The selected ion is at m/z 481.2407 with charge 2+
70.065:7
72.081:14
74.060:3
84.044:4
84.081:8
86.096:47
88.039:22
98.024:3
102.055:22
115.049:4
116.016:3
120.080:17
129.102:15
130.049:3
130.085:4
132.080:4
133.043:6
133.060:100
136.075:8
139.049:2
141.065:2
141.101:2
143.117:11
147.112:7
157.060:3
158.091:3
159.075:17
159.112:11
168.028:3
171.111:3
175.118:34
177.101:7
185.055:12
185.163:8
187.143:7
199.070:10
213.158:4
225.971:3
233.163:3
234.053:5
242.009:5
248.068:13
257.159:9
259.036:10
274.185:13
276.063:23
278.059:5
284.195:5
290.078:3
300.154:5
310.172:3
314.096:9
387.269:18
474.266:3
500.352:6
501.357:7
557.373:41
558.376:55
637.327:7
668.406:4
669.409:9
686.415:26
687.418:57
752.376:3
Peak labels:
- y1, 175.118
- y2, 274.185
- y3, 387.269
- y4, 500.352
- y5, 557.373
- y6, 686.415
- b2, 276.063
- y1-NH3, 158.091
- y2-NH3, 257.159
- y6-H2O, 668.406
- a1, 88.039
- a2, 248.068
- GLI internal, 284.195
- EGL internal, 300.154
- imm. V, 72.081
- imm. E-H2O, 84.044
- imm. L/I, 86.096
- imm. E, 102.055
- imm. C(cam), 133.043
Interpretation: DC[+57.0215]EGLIVR (confident)
Calculated mass: 960.4699 Da; Precursor error: -3.1 ppm; Explained intensity: 40%; Source protein: D-3-phosphoglycerate dehydrogenase (PHGDH, O43175); Protein positions: 47-54; Observed mass: 960.467 Da; Termini: one end was not made by the enzyme

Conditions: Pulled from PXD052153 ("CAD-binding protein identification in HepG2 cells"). The material is from Homo sapiens. Anti-FLAG M2 agarose pull-down of FLAG-CAD from HepG2 cells, washed in ammonium bicarbonate, on-bead DTT/IAA reduction-alkylation and trypsin digestion, C18 cleanup; LC-MS/MS on Q Exactive. Conditions of this sample: strain: HepG2; material: cell lysate; genotype: stable expression of FLAG-tagged CAD; treatment: pull-down with bait FLAG-CAD; extract: anti-FLAG M2 affinity purification, on-bead tryptic digest. Proteins were cut into peptides with trypsin. Mass spectrometer: Q Exactive. Fragmentation method: HCD.